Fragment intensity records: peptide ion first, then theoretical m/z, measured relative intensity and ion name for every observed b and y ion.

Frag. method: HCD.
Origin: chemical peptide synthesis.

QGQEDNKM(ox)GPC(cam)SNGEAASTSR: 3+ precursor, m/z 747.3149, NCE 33
186.087 22 b2
262.151 21 y2
314.146 17 b3
363.199 14 y3
450.231 61 y4
521.268 60 y5
592.305 97 y6
618.767 25 y12 2+
647.278 25 y13 2+
721.348 27 y7
778.369 100 y8
784.843 29 y15 2+
841.865 53 y16 2+
892.412 45 y9
899.378 29 y17 2+
963.899 25 y18 2+
979.444 69 y10
1236.527 19 y12
1293.549 21 y13

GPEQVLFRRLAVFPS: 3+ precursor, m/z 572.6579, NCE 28
106.050 1 y1
155.081 2 b2
203.103 37 y2
284.124 1 b3
350.171 3 y3
412.183 1 b4
511.251 1 b5
542.307 1 b9 2+
546.819 1 y9 2+
598.849 1 b10 2+
603.361 1 y10 2+
634.367 2 b11 2+
652.896 2 y11 2+
683.901 21 b12 2+
716.925 4 y12 2+
757.436 100 b13 2+
781.446 6 y13 2+
829.972 1 y14 2+

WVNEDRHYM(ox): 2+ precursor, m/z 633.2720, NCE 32
166.053 25 y1
286.155 18 b2
329.117 21 y2
400.198 4 b3
466.175 5 y3
469.217 11 b7 2+
490.698 24 y7 2+
540.232 19 y8 2+
550.749 8 b8 2+
622.277 14 y4
737.304 14 y5
800.369 9 b6
866.346 16 y6
937.427 20 b7
980.389 100 y7
1079.458 23 y8
1100.491 3 b8

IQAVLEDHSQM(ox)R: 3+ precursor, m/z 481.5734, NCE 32
175.119 12 y1
242.150 64 b2
313.187 16 b3
322.154 5 y2
337.656 19 y5 2+
395.169 25 y6 2+
412.255 3 b4
450.213 9 y3
453.738 1 b8 2+
459.690 28 y7 2+
516.232 100 y8 2+
537.245 36 y4
561.283 2 b10 2+
565.767 37 y9 2+
601.285 92 y10 2+
665.314 17 y11 2+
674.304 31 y5
789.331 28 y6
918.373 30 y7
1031.458 20 y8
1130.526 4 y9

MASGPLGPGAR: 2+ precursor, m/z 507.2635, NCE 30
175.119 8 y1
203.085 34 b2
290.117 11 b3
303.178 1 y3
334.198 46 y7 2+
347.138 4 b4
362.709 12 y8 2+
400.230 37 y4
406.225 8 y9 2+
441.743 3 y10 2+
457.252 68 y5
557.275 2 b6
570.336 18 y6
614.297 1 b7
667.389 50 y7
724.410 41 y8
768.371 1 b9
811.442 100 y9
882.479 31 y10

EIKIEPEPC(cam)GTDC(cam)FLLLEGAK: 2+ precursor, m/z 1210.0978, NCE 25
243.134 5 b2
275.171 25 y3
371.229 26 b3
404.214 18 y4
484.313 43 b4
517.298 16 y5
613.356 100 b5
630.382 10 y6
790.876 9 y14 2+
839.451 33 b7
903.924 14 y16 2+
1050.565 14 y9
1073.016 6 b18 2+
1089.035 31 y19 2+
1580.745 32 y14
1806.840 52 y16

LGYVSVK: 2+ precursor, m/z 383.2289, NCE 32
147.113 44 y1
171.113 18 b2
246.181 33 y2
298.176 2 y5 2+
333.213 87 y3
334.176 3 b3
432.282 39 y4
595.345 27 y5
652.366 100 y6

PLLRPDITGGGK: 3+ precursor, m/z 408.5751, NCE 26
147.113 4 y1
204.134 4 y2
210.116 1 y5 2+
211.144 7 b2
240.668 2 b4 2+
261.156 3 y3
318.177 7 y4
324.228 1 b3
346.708 10 b6 2+
372.698 1 y8 2+
403.250 2 b7 2+
419.225 7 y5
450.749 5 y9 2+
453.774 2 b8 2+
480.329 1 b4
482.285 6 b9 2+
507.291 81 y10 2+
510.795 3 b10 2+
532.309 5 y6
539.306 1 b11 2+
563.833 100 y11 2+
647.336 1 y7
692.409 4 b6
744.389 6 y8
805.493 3 b7
900.490 1 y9
906.541 1 b8
963.562 1 b9

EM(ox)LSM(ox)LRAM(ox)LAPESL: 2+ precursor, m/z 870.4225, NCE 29
132.102 3 y1
219.134 11 y2
277.085 11 b2
348.177 4 y3
390.169 3 b3
445.229 100 y4
477.201 1 b4
482.733 1 b8 2+
516.266 12 y5
556.251 7 b9 2+
612.793 7 b10 2+
624.237 1 b5
648.311 7 b11 2+
696.838 1 b12 2+
737.321 1 b6
761.359 1 b13 2+
804.875 1 b14 2+
893.422 2 b7
964.459 2 b8
1003.524 4 y9
1111.495 4 b9
1116.608 2 y10
1224.578 7 b10
1263.644 2 y11
1295.616 61 b11
1350.676 4 y12
1463.760 3 y13
1521.711 2 b13

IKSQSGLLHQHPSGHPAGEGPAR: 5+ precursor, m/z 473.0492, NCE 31
172.108 4 y3 2+
175.119 10 y1
200.619 3 y4 2+
242.186 10 b2
246.156 4 y2
329.218 3 b3
343.209 9 y3
377.696 100 y8 2+
378.188 64 y12 3+
400.230 33 y4
423.874 4 y13 3+
446.225 5 y9 2+
474.736 2 y10 2+
512.247 27 y15 3+
518.252 11 y11 2+
529.273 8 y5
536.618 14 b15 3+
549.941 14 y16 3+
566.778 45 y12 2+
586.294 85 y6
587.636 7 y17 3+
606.643 23 y18 3+
615.341 8 b11 2+
635.308 12 y13 2+
635.654 55 y19 3+
657.331 31 y7
678.340 3 y20 3+
699.337 8 y14 2+
707.351 9 y21 3+
714.414 7 b7
735.894 7 b14 2+
754.384 43 y8
767.867 7 y15 2+
824.409 3 y16 2+
1035.497 2 y11
1092.616 3 b10
1132.549 3 y12

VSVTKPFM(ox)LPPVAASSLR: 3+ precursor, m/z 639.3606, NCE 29
175.119 3 y1
187.108 12 b2
286.176 1 b3
288.203 1 y2
375.235 1 y3
380.224 1 b7 2+
387.224 4 b4
400.735 9 y8 2+
449.261 100 y9 2+
453.741 8 b8 2+
462.267 4 y4
505.803 1 y10 2+
510.283 2 b9 2+
515.319 2 b5
533.304 9 y5
558.810 2 b10 2+
604.341 22 y6
607.336 1 b11 2+
612.372 1 b6
656.870 1 b12 2+
692.389 1 b13 2+
701.382 6 y13 2+
703.410 7 y7
759.440 1 b7
765.429 3 y14 2+
800.462 53 y8
815.953 6 y15 2+
865.487 11 y16 2+
897.515 46 y9
906.475 9 b8
909.003 12 y17 2+
1010.599 3 y10
1019.559 20 b9
1157.635 1 y11
1401.756 2 y13

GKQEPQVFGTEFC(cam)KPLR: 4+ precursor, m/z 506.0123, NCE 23
175.119 1 y1
186.124 2 b2
222.116 1 b4 2+
270.642 2 b5 2+
314.182 1 b3
334.672 13 b6 2+
337.194 1 y5 2+
350.852 1 y8 3+
369.859 1 y9 3+
384.206 16 b7 2+
385.256 2 y3
410.729 1 y6 2+
418.882 16 y10 3+
443.225 6 b4
451.904 3 y11 3+
457.740 5 b8 2+
475.250 1 y7 2+
486.251 1 b9 2+
494.590 1 y12 3+
525.774 5 y8 2+
526.941 10 y13 3+
536.775 1 b10 2+
540.278 2 b5
554.284 53 y9 2+
601.296 1 b11 2+
612.642 1 y15 3+
627.819 100 y10 2+
655.340 1 y16 3+
668.336 15 b6
673.381 1 y5
677.353 39 y11 2+
741.382 1 y12 2+
767.405 8 b7
789.909 1 y13 2+
820.450 1 y6
949.492 1 y7
1050.540 1 y8
1107.562 1 y9

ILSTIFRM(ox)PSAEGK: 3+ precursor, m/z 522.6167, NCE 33
147.113 9 y1
204.134 36 y2
227.175 24 b2
314.207 2 b3
333.177 7 y3
404.214 4 y4
415.255 1 b4
446.221 1 y8 2+
491.246 1 y5
519.755 9 y9 2+
576.298 9 y10 2+
588.299 9 y6
626.821 11 y11 2+
670.337 100 y12 2+
681.858 1 b12 2+
726.879 26 y13 2+
735.334 2 y7
891.435 2 y8
1038.504 3 y9
1151.588 1 y10
1252.635 1 y11

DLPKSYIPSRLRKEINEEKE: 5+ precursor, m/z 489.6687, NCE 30
148.060 82 y1
229.118 25 b2
276.155 18 y2
405.198 14 y3
534.241 6 y4
543.297 100 y13 3+
580.992 8 y14 3+
635.346 6 y15 3+
664.357 100 y16 3+
704.361 18 b6
707.055 39 y17 3+